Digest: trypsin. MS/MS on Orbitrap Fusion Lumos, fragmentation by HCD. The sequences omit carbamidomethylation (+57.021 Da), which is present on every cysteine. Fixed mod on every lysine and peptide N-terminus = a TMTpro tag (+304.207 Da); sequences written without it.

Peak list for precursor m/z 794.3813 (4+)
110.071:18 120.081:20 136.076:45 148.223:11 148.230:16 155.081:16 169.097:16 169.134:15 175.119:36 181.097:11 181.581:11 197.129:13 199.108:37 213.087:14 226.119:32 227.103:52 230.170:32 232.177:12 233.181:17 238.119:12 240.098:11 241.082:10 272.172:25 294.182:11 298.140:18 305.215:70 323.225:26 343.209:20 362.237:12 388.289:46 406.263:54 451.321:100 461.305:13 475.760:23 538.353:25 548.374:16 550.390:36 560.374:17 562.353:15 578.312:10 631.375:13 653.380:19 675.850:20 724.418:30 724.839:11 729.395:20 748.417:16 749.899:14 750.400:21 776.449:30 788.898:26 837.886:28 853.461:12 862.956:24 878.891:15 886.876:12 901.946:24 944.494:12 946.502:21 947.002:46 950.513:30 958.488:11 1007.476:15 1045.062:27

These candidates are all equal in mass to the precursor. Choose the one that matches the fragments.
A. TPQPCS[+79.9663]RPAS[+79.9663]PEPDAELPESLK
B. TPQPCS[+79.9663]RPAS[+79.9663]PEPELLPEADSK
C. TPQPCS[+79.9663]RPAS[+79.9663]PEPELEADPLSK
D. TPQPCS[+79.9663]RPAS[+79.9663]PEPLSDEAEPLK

B. Series b and y, matched ions: 4 for A, 10 for B, 5 for C and 4 for D.

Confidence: high
Fragment ions: internal PEA at 298.14; intact tag at 305.22; b1 at 406.26; y1 at 451.32; y6^2+ at 475.76; y2 at 538.35; b3 at 631.38; y3 at 653.38; y4 at 724.42; b10-H3PO4^2+ at 724.84; b12-H3PO4^2+ at 837.89; y5 at 853.46; b12^2+ at 886.88; y6 at 950.51; b15-H3PO4^2+ at 1007.48